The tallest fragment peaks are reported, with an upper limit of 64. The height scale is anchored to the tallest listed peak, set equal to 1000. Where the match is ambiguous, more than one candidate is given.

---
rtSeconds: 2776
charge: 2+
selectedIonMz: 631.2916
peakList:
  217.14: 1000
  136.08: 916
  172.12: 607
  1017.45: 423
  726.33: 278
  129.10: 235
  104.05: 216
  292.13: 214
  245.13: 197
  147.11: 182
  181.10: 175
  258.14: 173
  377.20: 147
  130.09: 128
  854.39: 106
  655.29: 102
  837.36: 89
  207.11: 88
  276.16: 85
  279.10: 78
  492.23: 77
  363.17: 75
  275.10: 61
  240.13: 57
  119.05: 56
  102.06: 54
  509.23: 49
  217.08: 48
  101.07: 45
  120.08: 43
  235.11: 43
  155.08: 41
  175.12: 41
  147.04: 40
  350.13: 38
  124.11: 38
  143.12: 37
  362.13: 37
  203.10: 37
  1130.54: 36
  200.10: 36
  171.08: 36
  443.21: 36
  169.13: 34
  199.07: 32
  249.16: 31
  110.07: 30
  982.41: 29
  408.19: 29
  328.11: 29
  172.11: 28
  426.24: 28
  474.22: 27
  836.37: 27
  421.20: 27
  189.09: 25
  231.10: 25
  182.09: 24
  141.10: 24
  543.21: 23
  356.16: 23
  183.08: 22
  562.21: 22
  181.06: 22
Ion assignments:
| m/z | ion |
|---|---|
| 217.14 | a2 |
| 136.08 | imm(Y) |
| 1017.45 | y8 |
| 726.33 | y6 |
| 129.10 | y1-H2O |
| 104.05 | imm(M) |
| 292.13 | internal-YQ |
| 245.13 | b2 |
| 147.11 | y1 |
| 258.14 | y2-H2O |
| 377.20 | y3 |
| 130.09 | y1-NH3 |
| 854.39 | y7 |
| 655.29 | y5 |
| 837.36 | y7-NH3 |
| 207.11 | internal-AY-CO |
| 276.16 | y2 |
| 279.10 | internal-YD |
| 492.23 | y4 |
| 363.17 | internal-YQA |
| 102.06 | imm(E) |
| 509.23 | y8 2+ |
| 217.08 | internal-DT |
| 101.07 | imm(Q) |
| 235.11 | internal-AY |
| 350.13 | internal-AYD |
| 203.10 | internal-TE-CO |
| 1130.54 | y9 |
| 200.10 | internal-QA |
| 199.07 | internal-DT-H2O |
| 408.19 | b3 |
| 172.11 | internal-QA-CO |
| 474.22 | y4-H2O |
| 836.37 | y7-H2O |
| 189.09 | internal-DT-CO |
| 231.10 | internal-TE |
Candidate: MIYQAYDTEK, 0.99
Mods: none
Elemental formula: C56H84N12O19S
Monoisotopic mass: 1260.5696 Da
Precursor mass error: -0.8 ppm
Precursor neutral mass: 1260.569 Da
Residues the ladder does not order: none

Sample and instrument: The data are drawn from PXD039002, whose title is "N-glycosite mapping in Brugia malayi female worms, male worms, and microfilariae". The sample is from Brugia malayi. Sample details: material: microfilariae; time: microfilariae; treatment: PNGase F deglycosylation in 18O water; extract: total tryptic peptides (no enrichment). Protein digestion was performed with trypsin. Tandem mass spectra were obtained on Q Exactive by means of HCD fragmentation.